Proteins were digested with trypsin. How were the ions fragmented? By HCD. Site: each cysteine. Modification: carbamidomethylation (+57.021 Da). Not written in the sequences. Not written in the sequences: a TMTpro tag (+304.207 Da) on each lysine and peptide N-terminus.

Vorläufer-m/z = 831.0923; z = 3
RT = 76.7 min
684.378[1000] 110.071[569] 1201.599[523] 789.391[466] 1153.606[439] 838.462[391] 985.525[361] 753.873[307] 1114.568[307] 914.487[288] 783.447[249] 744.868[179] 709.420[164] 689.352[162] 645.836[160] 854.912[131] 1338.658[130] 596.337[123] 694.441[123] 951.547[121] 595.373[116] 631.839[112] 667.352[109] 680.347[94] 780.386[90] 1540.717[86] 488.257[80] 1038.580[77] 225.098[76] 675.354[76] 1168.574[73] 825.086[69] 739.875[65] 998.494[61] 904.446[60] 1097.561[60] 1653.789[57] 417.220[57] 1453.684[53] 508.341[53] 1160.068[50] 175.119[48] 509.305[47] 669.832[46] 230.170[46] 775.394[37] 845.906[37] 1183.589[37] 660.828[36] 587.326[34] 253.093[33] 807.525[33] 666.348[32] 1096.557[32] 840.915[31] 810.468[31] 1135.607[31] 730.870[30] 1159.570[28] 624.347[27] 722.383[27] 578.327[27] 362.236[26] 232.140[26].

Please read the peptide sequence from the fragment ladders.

Precursor: m/z 831.0923; charge: 3+; neutral mass: 2490.255 Da.

The y-ion series, read from the C-terminus, with a start of 19.018 (water plus a proton):
y1 175.119: +156.101 = R
y2 232.140: +57.021 = G
y4 417.220: +185.080 = possibly A + N, or G + Q
y5 488.257: +71.037 = A
y6 587.326: +99.069 = V
y7 684.378: +97.052 = P
y8 783.447: +99.069 = V
y9 914.487: +131.040 = M
y10 985.525: +71.038 = A
y11 1114.568: +129.043 = E
y12 1201.599: +87.031 = S
y13 1338.658: +137.059 = H
y14 1453.684: +115.026 = D
y15 1540.717: +87.033 = S
y16 1653.789: +113.072 = L/I
Last y -> MH+ (whole peptide): 837.47 = a stretch of undetermined residues

Reading the b ions from the N-terminus, with a proton (1.007) as the start:
b1 362.236: +361.229 = G with the terminal +304.21
b2 509.305: +147.069 = F
b3 596.337: +87.032 = S
b4 709.420: +113.083 = L/I
b5 838.462: +129.042 = E
b6 951.547: +113.085 = L/I
b7 1038.580: +87.033 = S
b8 1153.606: +115.026 = D

The steps fix GFSLELSDHSEAMVPVA{185.080}GR, where a mass stands for residues that they leave open. L stands for leucine or isoleucine, which have the same mass.

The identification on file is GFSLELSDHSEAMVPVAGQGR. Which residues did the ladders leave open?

The gap of 185.080 is GQ, calculated 185.080.
The whole peptide comes to 2490.250 Da, against 2490.255 measured.

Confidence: 0.99
Labelled peaks:
m/z 175.119: y1
m/z 232.140: y2
m/z 417.220: y4
m/z 488.257: y5
m/z 587.326: y6
m/z 684.378: y7
m/z 783.447: y8
m/z 914.487: y9
m/z 985.525: y10
m/z 1114.568: y11
m/z 1201.599: y12
m/z 1338.658: y13
m/z 669.832: y13++
m/z 1453.684: y14
m/z 1540.717: y15
m/z 1653.789: y16
m/z 362.236: b1
m/z 509.305: b2
m/z 596.337: b3
m/z 709.420: b4
m/z 838.462: b5
m/z 951.547: b6
m/z 1038.580: b7
m/z 1153.606: b8
m/z 645.836: b9++
m/z 689.352: b10++
m/z 753.873: b11++
m/z 789.391: b12++
m/z 854.912: b13++
m/z 904.446: b14++
m/z 667.352: y7-NH3
m/z 1096.557: y11-H2O
m/z 1183.589: y12-H2O
m/z 660.828: y13-H2O++
m/z 578.327: b3-H2O
m/z 680.347: b10-H2O++
m/z 744.868: b11-H2O++
m/z 780.386: b12-H2O++
m/z 845.906: b13-H2O++
m/z 810.468: a5
m/z 825.086: parent-H2O+++
m/z 225.098: int HS
m/z 253.093: int DH
m/z 110.071: H immonium